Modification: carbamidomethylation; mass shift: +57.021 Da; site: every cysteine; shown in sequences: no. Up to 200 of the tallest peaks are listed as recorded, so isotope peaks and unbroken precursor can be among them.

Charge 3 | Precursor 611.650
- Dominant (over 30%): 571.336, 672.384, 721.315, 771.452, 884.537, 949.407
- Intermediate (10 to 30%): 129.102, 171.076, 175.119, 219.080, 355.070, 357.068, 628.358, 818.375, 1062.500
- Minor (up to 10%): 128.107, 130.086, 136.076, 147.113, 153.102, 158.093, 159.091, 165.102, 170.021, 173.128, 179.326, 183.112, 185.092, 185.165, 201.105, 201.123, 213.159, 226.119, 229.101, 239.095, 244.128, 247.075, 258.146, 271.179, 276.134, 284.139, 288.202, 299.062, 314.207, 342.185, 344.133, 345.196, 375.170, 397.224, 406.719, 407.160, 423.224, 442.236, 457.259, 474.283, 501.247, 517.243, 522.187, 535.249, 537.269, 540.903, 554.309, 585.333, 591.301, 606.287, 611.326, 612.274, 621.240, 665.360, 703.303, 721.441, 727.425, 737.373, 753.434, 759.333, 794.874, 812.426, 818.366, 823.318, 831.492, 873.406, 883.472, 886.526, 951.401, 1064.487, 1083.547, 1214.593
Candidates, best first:
1) KAYGDADPMIVTPWLR: 99%
Elemental formula: C84H129N21O23S
Backbone bonds with an ion: 11 of 15
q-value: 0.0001
From protein: ATP phosphoribosyltransferase (hisG, A0A060HMB2)
Organism: Nitrososphaera viennensis
Neutral mass: 1831.928 Da
Order taken from the database: K1-D5
Annotation:
y1: 175.119
y2: 288.202
y3: 474.283
y4: 571.336
y5: 672.384
y6: 771.452
y7: 884.537
b5: 535.249
b6: 606.287
b7: 721.315
b8: 818.366
b9: 949.407
b10: 1062.500
y1-NH3: 158.093
y2-NH3: 271.179
y3-NH3: 457.259
y4-NH3: 554.309
y6-H2O: 753.434
b2-NH3: 183.112
b3-H2O: 345.196
b5-H2O: 517.243
b7-H2O: 703.303
internal VT-CO: 173.128
internal IV-CO: 185.165
internal PM-CO: 201.105
internal VT: 201.123
internal IV: 213.159
internal PM: 229.101
internal PW: 284.139
internal IVT: 314.207
internal PMI: 342.185
internal PWL: 397.224
internal AYGD: 407.160
imm Y: 136.076
imm W: 159.091

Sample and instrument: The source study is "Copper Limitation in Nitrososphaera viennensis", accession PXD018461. Source organism: Nitrososphaera viennensis EN76. Conditions of this sample: strain: EN76; material: cells; treatment: copper limitation (TETA chelator); time: 13 days; extract: TRIzol protein extract. Enzyme: trypsin. The instrument used was Q Exactive Plus. Processing: isotope clusters collapsed and converted to charge 1; other peaks left as measured.